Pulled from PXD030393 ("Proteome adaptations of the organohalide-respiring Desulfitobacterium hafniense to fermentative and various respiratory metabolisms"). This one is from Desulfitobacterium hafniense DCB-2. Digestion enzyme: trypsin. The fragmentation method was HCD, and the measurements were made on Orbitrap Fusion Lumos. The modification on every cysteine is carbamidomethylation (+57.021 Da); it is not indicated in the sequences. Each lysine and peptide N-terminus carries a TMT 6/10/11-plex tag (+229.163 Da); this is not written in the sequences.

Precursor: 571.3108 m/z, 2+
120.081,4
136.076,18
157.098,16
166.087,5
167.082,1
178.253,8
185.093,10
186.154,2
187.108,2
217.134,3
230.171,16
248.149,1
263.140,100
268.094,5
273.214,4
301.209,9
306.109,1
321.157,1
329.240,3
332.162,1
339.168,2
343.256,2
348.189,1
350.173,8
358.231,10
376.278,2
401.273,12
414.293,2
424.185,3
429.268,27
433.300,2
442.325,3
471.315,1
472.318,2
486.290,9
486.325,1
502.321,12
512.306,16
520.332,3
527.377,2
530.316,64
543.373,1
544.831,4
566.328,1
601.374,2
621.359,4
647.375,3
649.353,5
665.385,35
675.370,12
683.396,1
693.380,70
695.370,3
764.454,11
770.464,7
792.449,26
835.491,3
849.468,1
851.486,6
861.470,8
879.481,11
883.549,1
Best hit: AGATYVSPF
Match confidence: high
Molecular formula: C51[13C]4H81N10[15N]O15 | Calculated mass: 1140.6018 Da | Organism: Desulfitobacterium hafniense | Specificity: one end was not made by the enzyme | Residues the ladder does not order: none
What each peak is:
120.081,4 [imm(F)]
136.076,18 [imm(Y)]
157.098,16 [SP-28 internal]
166.087,5 [y(1)]
167.082,1 [SP-18 internal]
178.253,8 [?]
185.093,10 [SP internal]
186.154,2 [?]
187.108,2 [VS internal]
217.134,3 [?]
230.171,16 [cleaved tag]
248.149,1 [?]
263.140,100 [y(2)]
268.094,5 [?]
273.214,4 [a(1)]
301.209,9 [b(1)]
306.109,1 [?]
321.157,1 [?]
329.240,3 [?]
332.162,1 [y(3)-18]
339.168,2 [?]
343.256,2 [?]
348.189,1 [?]
350.173,8 [y(3)]
358.231,10 [b(2)]
376.278,2 [?]
401.273,12 [a(3)]
414.293,2 [?]
424.185,3 [?]
429.268,27 [b(3)]
433.300,2 [?]
442.325,3 [?]
471.315,1 [?]
472.318,2 [?]
486.290,9 [?]
486.325,1 [?]
502.321,12 [a(4)]
512.306,16 [b(4)-18]
520.332,3 [?]
527.377,2 [?]
530.316,64 [b(4)]
543.373,1 [?]
544.831,4 [?]
566.328,1 [?]
601.374,2 [?]
621.359,4 [?]
647.375,3 [?]
649.353,5 [?]
665.385,35 [a(5)]
675.370,12 [b(5)-18]
683.396,1 [?]
693.380,70 [b(5)]
695.370,3 [?]
764.454,11 [a(6)]
770.464,7 [?]
792.449,26 [b(6)]
835.491,3 [?]
849.468,1 [?]
851.486,6 [a(7)]
861.470,8 [b(7)-18]
879.481,11 [b(7)]
883.549,1 [?]